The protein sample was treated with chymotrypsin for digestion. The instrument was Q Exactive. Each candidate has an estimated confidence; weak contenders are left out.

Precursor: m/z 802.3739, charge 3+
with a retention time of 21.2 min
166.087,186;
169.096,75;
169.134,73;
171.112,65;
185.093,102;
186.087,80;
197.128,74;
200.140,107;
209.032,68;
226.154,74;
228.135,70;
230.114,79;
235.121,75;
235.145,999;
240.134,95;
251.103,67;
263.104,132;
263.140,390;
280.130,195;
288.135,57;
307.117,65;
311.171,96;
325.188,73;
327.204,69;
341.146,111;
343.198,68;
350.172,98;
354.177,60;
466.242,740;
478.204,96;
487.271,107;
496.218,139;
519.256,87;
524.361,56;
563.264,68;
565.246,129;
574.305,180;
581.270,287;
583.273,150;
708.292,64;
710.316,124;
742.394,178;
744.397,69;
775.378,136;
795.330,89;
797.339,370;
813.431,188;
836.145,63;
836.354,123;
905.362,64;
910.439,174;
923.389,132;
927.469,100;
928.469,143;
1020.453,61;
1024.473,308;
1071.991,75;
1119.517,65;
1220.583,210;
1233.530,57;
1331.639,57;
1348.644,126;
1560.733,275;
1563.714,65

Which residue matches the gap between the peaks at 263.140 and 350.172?
The residue matching the gap of 87.032 is serine (S), residue mass 87.032.

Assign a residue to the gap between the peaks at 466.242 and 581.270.
Spacing 115.028 -> asparagine (N) with deamidation, residue mass 115.027.

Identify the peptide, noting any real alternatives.
VYSPSSSHPDQPVNLSEN(deam)GRAY
Confidence: 0.99
Alternative assignments: none

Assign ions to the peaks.
169.134 is internal PV-CO, 185.093 is internal SP, 197.128 is internal PV, 200.140 is internal NL-CO, 228.135 is internal NL, 235.121 is internal HP, 235.145 is a2, 251.103 is internal YS, 263.140 is b2, 311.171 is internal PVN, 325.188 is internal QPV, 327.204 is internal VNL, 341.146 is internal PDQ, 350.172 is b3, 466.242 is y4, 478.204 is internal HPDQ, 496.218 is internal PSSSH, 581.270 is y5, 710.316 is y6, 797.339 is y7, 1024.473 is y9, 1071.991 is y20²⁺, 1220.583 is y11, 1348.644 is y12, 1560.733 is y14

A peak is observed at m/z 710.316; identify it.
You are looking at y6 at m/z 710.316, which corresponds to the last 6 residues (ENGRAY), charge 1+.

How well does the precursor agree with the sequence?
With a calculated m/z of 802.3717, the error comes to +2.8 ppm.